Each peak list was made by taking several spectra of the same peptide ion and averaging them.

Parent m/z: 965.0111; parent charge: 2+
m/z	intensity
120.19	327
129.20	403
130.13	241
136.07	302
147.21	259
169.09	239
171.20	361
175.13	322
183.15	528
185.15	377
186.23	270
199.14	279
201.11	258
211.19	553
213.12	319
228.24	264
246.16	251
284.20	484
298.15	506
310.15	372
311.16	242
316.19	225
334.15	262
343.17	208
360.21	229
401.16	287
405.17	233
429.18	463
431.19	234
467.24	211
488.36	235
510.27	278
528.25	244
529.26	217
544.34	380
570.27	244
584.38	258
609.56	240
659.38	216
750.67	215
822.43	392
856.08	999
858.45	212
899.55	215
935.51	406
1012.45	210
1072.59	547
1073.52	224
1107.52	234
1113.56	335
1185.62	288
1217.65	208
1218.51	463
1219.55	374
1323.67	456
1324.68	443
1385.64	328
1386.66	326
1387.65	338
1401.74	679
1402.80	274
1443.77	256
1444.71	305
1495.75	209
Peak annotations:
147.21  y1
246.16  y2
360.21  y3
431.19  y4
544.34  y5
659.38  y6
822.43  y7
935.51  y8
1072.59  y9
1185.62  y10
1401.74  y12
856.08  y15^2
899.55  y16^2
316.19  b3
429.18  b4
528.25  b5
1107.52  b10
1385.64  b12
129.20  y1-18
228.24  y2-18
343.17  y3-17
584.38  y10-18^2
201.11  b2-18
298.15  b3-18
510.27  b5-18
401.16  a4
136.07  Imm-Y
1073.52  y9 isotope
1386.66  b12 isotope
1402.80  y12 isotope
Peptide call: MSPLVSELHLYDIANVK (99%)
Elemental formula: C87H141N21O26S
Share of listed intensity explained: 49%
Cleavages seen: 15 of 16
Stretches of unproven order: S6-E7

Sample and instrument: Organism of origin: Zea mays. The data were collected using HCD fragmentation. Expect fragment mass errors of up to 0.5 m/z.